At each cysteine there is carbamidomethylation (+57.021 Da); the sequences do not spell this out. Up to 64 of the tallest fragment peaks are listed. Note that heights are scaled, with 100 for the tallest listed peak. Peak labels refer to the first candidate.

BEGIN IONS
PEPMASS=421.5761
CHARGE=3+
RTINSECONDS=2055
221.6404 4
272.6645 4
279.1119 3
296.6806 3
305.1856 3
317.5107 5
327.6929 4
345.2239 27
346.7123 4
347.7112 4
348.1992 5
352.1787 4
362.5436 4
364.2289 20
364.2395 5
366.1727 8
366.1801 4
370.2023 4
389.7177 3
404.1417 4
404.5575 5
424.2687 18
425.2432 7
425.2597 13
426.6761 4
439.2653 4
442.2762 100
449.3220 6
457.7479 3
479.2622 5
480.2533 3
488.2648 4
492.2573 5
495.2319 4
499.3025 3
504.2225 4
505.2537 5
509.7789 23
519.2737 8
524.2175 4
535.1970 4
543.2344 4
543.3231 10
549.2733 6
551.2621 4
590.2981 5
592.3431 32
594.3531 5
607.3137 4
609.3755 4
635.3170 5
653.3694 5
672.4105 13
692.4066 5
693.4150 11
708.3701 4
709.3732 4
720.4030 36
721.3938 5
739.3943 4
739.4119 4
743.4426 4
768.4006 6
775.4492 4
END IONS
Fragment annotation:
* 345.22 = y3
* 442.28 = y4
* 221.64 = y4^2+
* 543.32 = y5
* 592.34 = b5
* 720.40 = b6
* 424.27 = y4-H2O
* 653.37 = y6-H2O
* 768.40 = y7-H2O
* 509.78 = y9-H2O^2+
* 692.41 = a6
* 479.26 = int(IHID)
Suggested sequence: IIHIDQTPIGR 0.99
Formula: C56H95N17O16
Monoisotopic mass: 1261.7143 Da
Precursor error: -6.2 ppm
Bond coverage: 4 of 10
From protein: UvrABC system protein A (NEF87_001183, A0ABY6HNL4)
Organism: Candidatus Lokiarchaeum

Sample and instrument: The biological source of the sample is Candidatus Lokiarchaeum ossiferum. The sample: material: formaldehyde-crosslinked cell lysate; treatment: anti-Lokiactin antibody pull-down; extract: immunoprecipitation, on-bead digest. Cleavage enzyme: trypsin. Instrument for these spectra: timsTOF HT.